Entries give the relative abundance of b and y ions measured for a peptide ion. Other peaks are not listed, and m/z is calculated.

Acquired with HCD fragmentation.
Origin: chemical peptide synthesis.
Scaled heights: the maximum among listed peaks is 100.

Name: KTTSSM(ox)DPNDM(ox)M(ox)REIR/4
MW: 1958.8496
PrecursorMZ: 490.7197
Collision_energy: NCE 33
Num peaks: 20
175.119 8 y1
230.150 4 b2
287.177 3 y4²⁺
288.203 19 y2
326.652 2 b6²⁺
331.198 6 b3
360.695 1 y5²⁺
384.166 2 b7²⁺
398.518 32 y9³⁺
417.246 2 y3
418.230 7 b4
434.212 11 y6²⁺
491.726 10 y7²⁺
505.262 20 b5
548.747 22 y8²⁺
597.274 100 y9²⁺
652.297 6 b6
654.787 17 y10²⁺
728.305 2 y11²⁺
767.324 12 b7

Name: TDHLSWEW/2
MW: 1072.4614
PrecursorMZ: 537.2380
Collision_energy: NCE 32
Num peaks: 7
205.097 100 y1
354.141 74 b3
370.672 3 b6²⁺
467.225 41 b4
554.257 40 b5
740.336 32 b6
869.379 37 b7

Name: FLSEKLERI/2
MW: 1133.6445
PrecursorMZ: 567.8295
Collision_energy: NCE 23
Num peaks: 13
261.160 39 b2
288.203 8 y2
348.192 11 b3
417.246 7 y3
437.753 94 y7²⁺
477.234 10 b4
494.295 29 y8²⁺
502.282 31 b8²⁺
530.330 26 y4
605.329 7 b5
658.425 26 y5
787.467 14 y6
874.499 100 y7

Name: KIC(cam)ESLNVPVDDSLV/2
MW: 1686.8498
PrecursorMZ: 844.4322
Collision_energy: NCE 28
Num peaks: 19
118.086 3 y1
231.170 9 y2
318.202 2 y3
472.747 2 b8²⁺
521.273 3 b9²⁺
531.260 4 b4
570.808 3 b10²⁺
628.321 3 b11²⁺
729.351 11 b13²⁺
731.376 9 b6
744.377 60 y7
785.893 9 b14²⁺
843.446 5 y8
845.419 11 b7
944.487 100 b8
957.489 2 y9
1140.608 12 b10
1255.635 3 b11
1457.694 2 b13

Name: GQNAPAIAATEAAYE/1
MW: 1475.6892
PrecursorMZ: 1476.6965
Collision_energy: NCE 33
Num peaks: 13
186.087 66 b2
300.130 59 b3
311.124 18 y2
371.167 100 b4
468.220 33 b5
539.257 46 b6
652.341 84 b7
723.378 61 b8
794.416 29 b9
895.463 7 b10
1024.506 9 b11
1095.543 13 b12
1166.580 6 b13